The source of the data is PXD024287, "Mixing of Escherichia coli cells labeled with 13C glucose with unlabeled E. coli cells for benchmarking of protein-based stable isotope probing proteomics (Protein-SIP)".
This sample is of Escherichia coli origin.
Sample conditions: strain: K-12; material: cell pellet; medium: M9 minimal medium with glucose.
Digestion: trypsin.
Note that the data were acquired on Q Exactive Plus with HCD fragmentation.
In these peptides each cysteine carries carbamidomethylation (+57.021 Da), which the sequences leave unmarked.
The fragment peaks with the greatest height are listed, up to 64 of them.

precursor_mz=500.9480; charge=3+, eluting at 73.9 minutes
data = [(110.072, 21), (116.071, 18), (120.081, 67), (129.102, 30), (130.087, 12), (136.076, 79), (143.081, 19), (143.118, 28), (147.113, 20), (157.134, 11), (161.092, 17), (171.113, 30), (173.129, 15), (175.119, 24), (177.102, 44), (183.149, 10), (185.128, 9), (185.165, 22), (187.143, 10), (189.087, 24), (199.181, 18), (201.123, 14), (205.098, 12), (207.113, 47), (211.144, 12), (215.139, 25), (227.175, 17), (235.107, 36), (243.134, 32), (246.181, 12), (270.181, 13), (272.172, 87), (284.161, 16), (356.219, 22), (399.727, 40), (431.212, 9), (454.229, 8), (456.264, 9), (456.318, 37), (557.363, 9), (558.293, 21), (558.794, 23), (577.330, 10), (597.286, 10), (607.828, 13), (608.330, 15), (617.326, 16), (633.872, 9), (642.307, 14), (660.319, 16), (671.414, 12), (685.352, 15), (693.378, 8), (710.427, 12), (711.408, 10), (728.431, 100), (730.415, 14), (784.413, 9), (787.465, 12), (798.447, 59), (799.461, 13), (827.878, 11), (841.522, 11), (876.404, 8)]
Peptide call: STLEQTIGNTPLVK
Match probability: 0.99
Matched intensity: 25%; Bonds covered: 9 of 13; Measured neutral mass: 1499.822 Da; Residues the ladder does not order: S1-T2, L3-E4, Q5-T6, P11-L12
Assignments:
- 147.113: y1
- 246.181: y2
- 456.318: y4
- 557.363: y5
- 671.414: y6
- 728.431: y7
- 841.522: y8
- 189.087: b2
- 431.212: b4
- 660.319: b6
- 129.102: y1-H2O
- 130.087: y1-NH3
- 270.181: y5-H2O^2
- 711.408: y7-NH3
- 284.161: b3-H2O
- 642.307: b6-H2O
- 161.092: a2